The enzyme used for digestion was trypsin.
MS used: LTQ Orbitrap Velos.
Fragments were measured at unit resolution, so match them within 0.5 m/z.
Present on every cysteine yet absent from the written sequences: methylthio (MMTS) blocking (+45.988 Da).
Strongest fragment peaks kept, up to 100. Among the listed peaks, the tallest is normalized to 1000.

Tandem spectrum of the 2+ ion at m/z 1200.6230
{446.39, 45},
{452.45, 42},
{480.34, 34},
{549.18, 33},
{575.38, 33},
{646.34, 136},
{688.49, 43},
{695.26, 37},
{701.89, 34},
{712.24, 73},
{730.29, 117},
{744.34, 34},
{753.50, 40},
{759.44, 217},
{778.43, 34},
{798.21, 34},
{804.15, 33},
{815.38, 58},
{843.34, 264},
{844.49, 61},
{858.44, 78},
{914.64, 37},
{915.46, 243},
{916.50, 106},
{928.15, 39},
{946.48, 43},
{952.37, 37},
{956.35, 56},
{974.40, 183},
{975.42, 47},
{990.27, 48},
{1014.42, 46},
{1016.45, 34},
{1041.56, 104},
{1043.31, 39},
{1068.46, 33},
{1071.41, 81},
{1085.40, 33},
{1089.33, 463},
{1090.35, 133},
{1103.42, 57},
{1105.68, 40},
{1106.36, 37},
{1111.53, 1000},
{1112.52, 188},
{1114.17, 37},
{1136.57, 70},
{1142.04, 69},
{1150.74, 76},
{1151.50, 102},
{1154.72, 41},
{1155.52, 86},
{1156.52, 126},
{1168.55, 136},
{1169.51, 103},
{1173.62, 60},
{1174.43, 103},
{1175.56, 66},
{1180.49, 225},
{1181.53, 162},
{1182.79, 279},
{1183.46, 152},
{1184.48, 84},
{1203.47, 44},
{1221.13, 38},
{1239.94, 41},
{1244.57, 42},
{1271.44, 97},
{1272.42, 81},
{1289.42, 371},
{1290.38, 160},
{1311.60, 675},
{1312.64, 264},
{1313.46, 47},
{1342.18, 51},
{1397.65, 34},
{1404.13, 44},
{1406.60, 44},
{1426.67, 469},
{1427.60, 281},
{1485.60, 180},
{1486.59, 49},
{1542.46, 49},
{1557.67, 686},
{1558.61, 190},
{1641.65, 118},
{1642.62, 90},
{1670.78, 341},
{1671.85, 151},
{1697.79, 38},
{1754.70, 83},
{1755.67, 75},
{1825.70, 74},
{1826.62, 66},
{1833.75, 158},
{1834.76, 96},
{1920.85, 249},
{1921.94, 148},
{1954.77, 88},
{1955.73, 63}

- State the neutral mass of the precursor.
  2399.231 Da, the result of (m/z minus 1.00728) times 2.

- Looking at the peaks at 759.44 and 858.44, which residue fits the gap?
  Gap: 99.00 | Match: valine (V) | Residue mass: 99.07

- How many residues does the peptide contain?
  Residue count: 22.

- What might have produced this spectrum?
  {"VHGWSYLMDISPVGVLAELTGR": "firm"}

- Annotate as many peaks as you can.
  549.18 b5-H2O+ | 646.34 y6+ | 712.24 b6-H2O+ | 730.29 b6+ | 759.44 y7+ | 815.38 a7+ | 843.34 b7+ | 844.49 b7+ isotope | 858.44 y8+ | 915.46 y9+ | 916.50 y9+ isotope | 946.48 a8+ | 956.35 b8-H2O+ | 974.40 b8+ | 975.42 b8+ isotope | 1014.42 y10+ | 1071.41 b9-H2O+ | 1089.33 b9+ | 1090.35 b9+ isotope | 1111.53 y11+ | 1112.52 y11+ isotope | 1151.50 y21++ | 1174.43 a10+ | 1180.49 y12-H2O+ | 1271.44 b11-H2O+ | 1272.42 b11-H2O+ isotope | 1289.42 b11+ | 1290.38 b11+ isotope | 1311.60 y13+ | 1312.64 y13+ isotope | 1426.67 y14+ | 1427.60 y14+ isotope | 1485.60 b13+ | 1486.59 b13+ isotope | 1557.67 y15+ | 1558.61 y15+ isotope | 1641.65 b15+ | 1642.62 b15+ isotope | 1670.78 y16+ | 1671.85 y16+ isotope | 1754.70 b16+ | 1755.67 b16+ isotope | 1825.70 b17+ | 1826.62 b17+ isotope | 1833.75 y17+ | 1834.76 y17+ isotope | 1920.85 y18+ | 1921.94 y18+ isotope | 1954.77 b18+ | 1955.73 b18+ isotope